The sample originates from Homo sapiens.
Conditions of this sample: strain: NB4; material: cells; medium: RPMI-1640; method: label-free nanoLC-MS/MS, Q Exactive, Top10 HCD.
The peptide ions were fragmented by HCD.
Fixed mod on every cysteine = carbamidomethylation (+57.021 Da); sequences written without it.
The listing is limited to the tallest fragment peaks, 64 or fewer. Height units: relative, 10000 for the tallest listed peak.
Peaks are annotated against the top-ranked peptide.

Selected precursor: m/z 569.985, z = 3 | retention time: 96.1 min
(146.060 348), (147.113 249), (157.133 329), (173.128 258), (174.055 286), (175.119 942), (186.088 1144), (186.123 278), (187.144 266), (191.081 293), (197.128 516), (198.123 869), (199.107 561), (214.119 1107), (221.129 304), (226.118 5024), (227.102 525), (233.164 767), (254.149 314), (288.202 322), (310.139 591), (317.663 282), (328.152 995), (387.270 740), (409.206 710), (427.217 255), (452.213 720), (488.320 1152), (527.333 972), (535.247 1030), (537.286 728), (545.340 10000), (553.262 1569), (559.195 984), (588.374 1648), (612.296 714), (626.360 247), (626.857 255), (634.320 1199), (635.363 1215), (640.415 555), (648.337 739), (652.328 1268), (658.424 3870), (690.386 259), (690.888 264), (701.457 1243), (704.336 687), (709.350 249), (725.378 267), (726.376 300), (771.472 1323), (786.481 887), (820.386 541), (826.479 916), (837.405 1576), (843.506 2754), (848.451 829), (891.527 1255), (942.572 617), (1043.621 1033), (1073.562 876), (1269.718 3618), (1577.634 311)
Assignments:
mz,ion
175.119,y1 +R
288.202,y2 +L
387.270,y3 +V
488.320,y4 +T
545.340,y5 +G
658.424,y6 +L
786.481,y7 +Q
843.506,y8 +G
942.572,y9 +V
1043.621,y10 +T
1269.718,y12 +PE
635.363,y12^2+
214.119,b2 +(carb)-GL
527.333,y5-H2O
640.415,y6-H2O
826.479,y8-NH3
626.360,y12-H2O^2+
690.386,y13-H2O^2+
186.123,a2
186.088,int GQ
198.123,int PQ-CO
199.107,int PE-CO
226.118,int PQ
227.102,int PE
310.139,int PET-H2O
328.152,int PET
427.217,int PETV
452.213,int PQPE
553.262,int PQPET
612.296,int PETVGQ
652.328,int PQPETV
626.857,y12-H2O^2+ iso1
690.888,y13-H2O^2+ iso1
Likeliest peptide: (carb)-GLPQPETVGQLGTVLR
Estimated probability: 0.99
Calculated monoisotopic mass: 1706.9315 Da
Intensity explained: 69%
Bond coverage: 12 of 15
Source protein: Myeloperoxidase (MPO, P05164)
Protein's organism: Homo sapiens
Precursor neutral mass: 1706.933 Da